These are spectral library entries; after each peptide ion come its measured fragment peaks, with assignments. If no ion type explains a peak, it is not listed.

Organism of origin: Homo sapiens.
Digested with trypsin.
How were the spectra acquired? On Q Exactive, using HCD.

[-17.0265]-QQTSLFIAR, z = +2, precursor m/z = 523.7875
84.0452 (I=31) "a1"
86.0972 (I=100) "imm(L/I)"
101.0725 (I=9) "imm(Q)"
112.0875 (I=10) "imm(R-NH3)"
120.0813 (I=41) "imm(F)"
158.0926 (I=10) "y1-NH3"
175.1191 (I=70) "y1"
212.1030 (I=16) "a2"
240.0986 (I=35) "b2"
246.1568 (I=38) "y2"
341.1479 (I=19) "b3"
359.2401 (I=29) "y3"
410.1674 (I=17) "b4-H2O"
506.3072 (I=70) "y4"
619.3945 (I=23) "y5"
Est. probability: 0.99

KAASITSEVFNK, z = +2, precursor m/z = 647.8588
101.1083 (I=10) "a1"
120.0814 (I=22) "imm(F)"
129.1027 (I=100) "y1-H2O"
130.0870 (I=9) "y1-NH3"
147.1129 (I=27) "y1"
182.1288 (I=5) "b2-H2O"
183.1134 (I=8) "b2-NH3"
200.1411 (I=6) "b2"
244.1293 (I=11) "y2-NH3"
254.1502 (I=6) "b3-NH3"
261.1566 (I=23) "y2"
318.1283 (I=6) "internal TSE"
408.2256 (I=19) "y3"
723.3650 (I=10) "y6"
788.4086 (I=16) "b8"
824.4146 (I=11) "y7"
Est. probability: 0.99